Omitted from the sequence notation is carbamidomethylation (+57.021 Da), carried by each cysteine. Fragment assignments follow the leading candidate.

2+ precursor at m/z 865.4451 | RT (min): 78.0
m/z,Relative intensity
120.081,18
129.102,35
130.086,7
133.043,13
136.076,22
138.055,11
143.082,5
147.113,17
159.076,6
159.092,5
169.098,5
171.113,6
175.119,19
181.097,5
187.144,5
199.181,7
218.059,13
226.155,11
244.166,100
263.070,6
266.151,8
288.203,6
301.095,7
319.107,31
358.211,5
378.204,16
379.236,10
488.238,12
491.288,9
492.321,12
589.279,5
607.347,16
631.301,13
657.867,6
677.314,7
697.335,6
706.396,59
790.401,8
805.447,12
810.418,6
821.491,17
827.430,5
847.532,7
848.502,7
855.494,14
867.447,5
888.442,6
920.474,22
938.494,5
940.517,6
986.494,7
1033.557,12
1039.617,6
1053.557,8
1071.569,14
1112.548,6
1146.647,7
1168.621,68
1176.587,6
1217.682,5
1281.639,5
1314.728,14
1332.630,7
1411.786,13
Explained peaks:
147.11: y1 +K
244.17: y2 +P
805.45: y7
920.47: y8 +N[Deamidated]
1033.56: y9 +I
1146.65: y10 +L
1217.68: y11 +A
1314.73: y12 +P
657.87: y12²⁺
1411.79: y13 +P
706.40: y13²⁺
218.06: b2 +CG
319.11: b3 +T
697.34: b7
810.42: b8 +I
129.10: y1-H2O
130.09: y1-NH3
226.16: y2-H2O
301.10: b3-H2O
133.04: a1
159.08: internal-GT
169.10: internal-PA
266.15: internal-PPA
379.24: internal-PPAL
492.32: internal-PPALI
607.35: internal-PPALIN[Deamidated]
136.08: imm Y
Best hit: CGTPPALIN[Deamidated]GYILDPK (firm)
Molecular formula: C78H124N18O24S; Theoretical neutral mass: 1728.8757 Da; Explained intensity: 56%; Backbone bonds with an ion: 10 of 15; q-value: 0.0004; Protein: Complement component C7 (c7a, A0A8C4FDD5); Species: Dicentrarchus labrax; Observed mass: 1728.876 Da

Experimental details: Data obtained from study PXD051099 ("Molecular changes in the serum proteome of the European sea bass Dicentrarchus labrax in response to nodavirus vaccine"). Origin (species): Dicentrarchus labrax. Recorded for this sample: material: blood serum. For digestion, trypsin was used. The spectra were recorded on Orbitrap Exploris 480.